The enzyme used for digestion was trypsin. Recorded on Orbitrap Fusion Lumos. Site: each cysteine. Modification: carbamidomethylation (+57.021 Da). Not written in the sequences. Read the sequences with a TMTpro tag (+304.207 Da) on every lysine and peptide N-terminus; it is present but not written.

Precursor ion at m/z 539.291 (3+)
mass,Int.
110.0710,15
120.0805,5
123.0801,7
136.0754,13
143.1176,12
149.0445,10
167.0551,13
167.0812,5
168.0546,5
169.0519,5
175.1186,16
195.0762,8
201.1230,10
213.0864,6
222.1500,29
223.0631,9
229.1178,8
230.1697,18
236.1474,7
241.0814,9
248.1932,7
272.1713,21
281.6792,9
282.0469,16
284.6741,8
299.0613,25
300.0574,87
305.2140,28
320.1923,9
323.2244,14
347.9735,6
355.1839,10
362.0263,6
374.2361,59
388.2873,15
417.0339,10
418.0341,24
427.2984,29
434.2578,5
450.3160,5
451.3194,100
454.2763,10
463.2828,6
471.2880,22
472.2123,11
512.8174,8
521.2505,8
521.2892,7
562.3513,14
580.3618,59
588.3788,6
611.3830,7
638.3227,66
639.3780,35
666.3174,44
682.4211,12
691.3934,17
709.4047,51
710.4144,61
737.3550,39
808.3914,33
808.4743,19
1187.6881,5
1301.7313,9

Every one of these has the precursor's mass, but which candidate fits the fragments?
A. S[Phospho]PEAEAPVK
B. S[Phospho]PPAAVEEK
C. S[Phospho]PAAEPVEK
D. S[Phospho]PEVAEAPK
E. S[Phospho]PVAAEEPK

B, sequence S[Phospho]PPAAVEEK.

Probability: 0.99
Annotation:
y1	451.3194
y2	580.3618
y3	709.4047
y4	808.4743
b1	472.2123
b3	666.3174
b4	737.3550
b5	808.3914
y2-H2O	562.3513
y2-H2O++	281.6792
y3-H2O	691.3934
b2-H3PO4	471.2880
b4-H3PO4	639.3780
b5-H3PO4	710.4144
a3	638.3227
internal VE-CO	201.1230
internal VE	229.1178
tag ion	305.2140